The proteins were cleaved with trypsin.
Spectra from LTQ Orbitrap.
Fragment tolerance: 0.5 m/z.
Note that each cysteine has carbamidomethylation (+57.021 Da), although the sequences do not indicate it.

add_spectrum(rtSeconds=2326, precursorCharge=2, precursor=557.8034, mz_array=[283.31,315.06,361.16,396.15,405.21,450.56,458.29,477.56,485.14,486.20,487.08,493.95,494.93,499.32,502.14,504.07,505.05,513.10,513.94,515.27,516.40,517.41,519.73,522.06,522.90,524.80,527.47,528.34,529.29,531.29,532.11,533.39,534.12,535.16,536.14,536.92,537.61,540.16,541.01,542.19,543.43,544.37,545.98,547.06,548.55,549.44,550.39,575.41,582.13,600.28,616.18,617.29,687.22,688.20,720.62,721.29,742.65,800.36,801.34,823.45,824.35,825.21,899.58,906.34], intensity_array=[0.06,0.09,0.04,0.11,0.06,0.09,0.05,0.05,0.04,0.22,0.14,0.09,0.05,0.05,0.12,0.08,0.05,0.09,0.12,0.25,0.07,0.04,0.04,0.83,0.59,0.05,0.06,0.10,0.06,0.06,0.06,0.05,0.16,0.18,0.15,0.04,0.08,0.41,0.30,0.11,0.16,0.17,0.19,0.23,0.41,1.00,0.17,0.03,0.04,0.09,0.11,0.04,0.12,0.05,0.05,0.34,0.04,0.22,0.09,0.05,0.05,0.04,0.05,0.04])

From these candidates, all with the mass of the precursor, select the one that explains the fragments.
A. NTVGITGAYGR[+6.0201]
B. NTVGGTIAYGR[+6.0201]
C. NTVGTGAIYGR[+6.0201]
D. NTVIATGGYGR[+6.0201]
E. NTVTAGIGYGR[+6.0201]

D, sequence NTVIATGGYGR[+6.0201]. b and y ions with a match: 6 for A, 4 for B, 5 for C, 10 for D and 7 for E.

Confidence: high
Assignments:
  315.06 b3
  458.29 y4
  499.32 b5
  515.27 y5
  516.40 y5 isotope
  548.55 parent-H2O++
  582.13 b6-H2O
  600.28 b6
  616.18 y6
  617.29 y6 isotope
  687.22 y7
  688.20 y7 isotope
  800.36 y8
  801.34 y8 isotope
  906.34 a10